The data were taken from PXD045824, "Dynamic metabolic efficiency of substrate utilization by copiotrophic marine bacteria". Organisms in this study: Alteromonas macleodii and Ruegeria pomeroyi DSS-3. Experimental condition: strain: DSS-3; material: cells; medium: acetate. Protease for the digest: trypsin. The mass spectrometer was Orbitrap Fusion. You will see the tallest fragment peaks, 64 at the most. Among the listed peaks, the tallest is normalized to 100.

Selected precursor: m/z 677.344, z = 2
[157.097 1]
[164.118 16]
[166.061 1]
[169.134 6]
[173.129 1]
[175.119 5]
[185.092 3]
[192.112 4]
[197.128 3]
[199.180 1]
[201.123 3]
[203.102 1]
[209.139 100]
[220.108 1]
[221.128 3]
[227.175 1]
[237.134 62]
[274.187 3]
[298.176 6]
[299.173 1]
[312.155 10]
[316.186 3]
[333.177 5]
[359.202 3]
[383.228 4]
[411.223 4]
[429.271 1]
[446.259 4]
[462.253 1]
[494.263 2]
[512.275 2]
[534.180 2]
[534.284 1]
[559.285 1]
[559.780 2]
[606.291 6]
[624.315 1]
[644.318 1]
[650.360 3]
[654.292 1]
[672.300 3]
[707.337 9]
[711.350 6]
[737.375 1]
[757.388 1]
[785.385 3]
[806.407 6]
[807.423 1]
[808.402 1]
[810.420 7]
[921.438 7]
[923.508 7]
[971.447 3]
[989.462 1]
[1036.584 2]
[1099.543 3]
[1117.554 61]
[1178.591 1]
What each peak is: 333.177 y3 | 446.259 y4 | 606.291 y5 | 707.337 y6 | 806.407 y7 | 921.438 y8 | 1117.554 y10 | 559.285 y10²⁺ | 237.134 b2 | 1099.543 y10-H2O | 209.139 a2 | 169.134 VP-CO internal | 173.129 VT-CO internal | 197.128 VP internal | 201.123 VT internal | 312.155 PVD internal | 411.223 VPVD internal | 512.275 PVDVT internal | 672.300 PVDVTC[+57.0215] internal
First choice: HVPVDVTC[+57.0215]LGEK [99%]
Modifications: carbamidomethylation on C8
Formula: C58H96N16O19S
Calculated monoisotopic mass: 1352.6758 Da
Backbone bonds with an ion: 7 of 11
Taxon: Ruegeria pomeroyi
Measured neutral mass: 1352.673 Da
Stretches of unproven order: H1-V2, P3-V4, G10-K12